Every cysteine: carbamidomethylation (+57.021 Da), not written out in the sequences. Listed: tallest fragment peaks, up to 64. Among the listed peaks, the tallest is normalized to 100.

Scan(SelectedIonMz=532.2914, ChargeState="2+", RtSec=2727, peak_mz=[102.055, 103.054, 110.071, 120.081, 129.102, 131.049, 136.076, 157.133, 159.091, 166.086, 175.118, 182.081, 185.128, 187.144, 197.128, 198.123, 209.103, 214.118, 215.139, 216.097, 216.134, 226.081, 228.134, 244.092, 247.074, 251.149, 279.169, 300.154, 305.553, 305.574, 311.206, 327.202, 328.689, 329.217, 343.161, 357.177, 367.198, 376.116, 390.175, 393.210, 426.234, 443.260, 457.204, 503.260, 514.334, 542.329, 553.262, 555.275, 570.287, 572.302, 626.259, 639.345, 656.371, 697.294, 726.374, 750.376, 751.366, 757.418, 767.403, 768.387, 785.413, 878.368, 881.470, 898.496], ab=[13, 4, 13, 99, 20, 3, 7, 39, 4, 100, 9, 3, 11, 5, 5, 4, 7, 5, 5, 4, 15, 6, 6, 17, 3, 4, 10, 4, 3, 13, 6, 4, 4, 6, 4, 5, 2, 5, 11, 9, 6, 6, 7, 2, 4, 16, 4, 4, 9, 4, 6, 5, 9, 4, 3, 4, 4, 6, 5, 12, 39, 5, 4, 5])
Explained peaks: y1+ = 166.09 | y2+ = 279.17 | b2+ = 216.13 | b3+ = 329.22 | b4+ = 443.26 | b5+ = 542.33 | b6+ = 656.37 | b6++ = 328.69 | b7+ = 785.41 | b7++ = 393.21 | b8+ = 898.50 | b2-H2O+ = 198.12 | b3-H2O+ = 311.21 | b4-NH3+ = 426.23 | b6-NH3+ = 639.35 | b7-H2O+ = 767.40 | b7-NH3+ = 768.39 | b8-NH3+ = 881.47 | a5+ = 514.33 | a7+ = 757.42 | int(NV) = 214.12 | int(NE-CO) = 216.10 | int(NE-H2O) = 226.08 | int(IN) = 228.13 | int(NE) = 244.09 | int(INV) = 327.20 | int(VNE) = 343.16 | int(NEI) = 357.18 | int(NVNE) = 457.20 | immonium E = 102.06 | immonium F = 120.08
Peptide matches:
- SKINVNEIF (confidence 99%)
Modified residues: none
Share of listed intensity explained: 66%
Precursor neutral mass: 1062.568 Da

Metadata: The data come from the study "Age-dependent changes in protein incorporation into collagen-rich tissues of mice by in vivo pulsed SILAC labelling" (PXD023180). In terms of species, the sample is from Mus musculus. Experimental condition: treatment: pulsed SILAC heavy lysine diet. Proteolytic enzyme: trypsin. The fragments were produced by HCD.